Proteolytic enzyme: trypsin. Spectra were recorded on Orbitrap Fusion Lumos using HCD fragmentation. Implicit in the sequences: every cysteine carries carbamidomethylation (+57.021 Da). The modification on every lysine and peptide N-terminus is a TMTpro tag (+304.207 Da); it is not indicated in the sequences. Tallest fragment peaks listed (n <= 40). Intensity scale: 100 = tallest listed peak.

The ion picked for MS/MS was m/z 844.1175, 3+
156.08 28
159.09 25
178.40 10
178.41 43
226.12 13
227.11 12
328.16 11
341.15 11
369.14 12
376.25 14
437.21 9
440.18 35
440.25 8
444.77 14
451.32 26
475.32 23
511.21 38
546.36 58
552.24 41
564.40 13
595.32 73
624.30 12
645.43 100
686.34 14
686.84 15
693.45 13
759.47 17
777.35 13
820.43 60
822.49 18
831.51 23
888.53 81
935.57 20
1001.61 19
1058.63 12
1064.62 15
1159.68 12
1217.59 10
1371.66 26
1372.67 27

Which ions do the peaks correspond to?
156.08: y1
159.09: immonium W
226.12: internal-PQ
227.11: y2
328.16: y3
341.15: internal-PQD
376.25: b1
437.21: internal-PGGPQ
440.25: internal-PGLTA
475.32: b2
546.36: b3
552.24: internal-PGGPQD
595.32: y6
645.43: b4
686.34: y14++
686.84: y14++ isotope
820.43: y8
831.51: b5
888.53: b6
1001.61: b7
1058.63: b8
1159.68: b9
1217.59: y12
1371.66: y14
1372.67: y14 isotope

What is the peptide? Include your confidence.
  AVAVWGIGTPGGPQDPQPGLTAH: high

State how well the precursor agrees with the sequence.
The theoretical value, m/z 844.1173, yields a relative error of +0.2 ppm.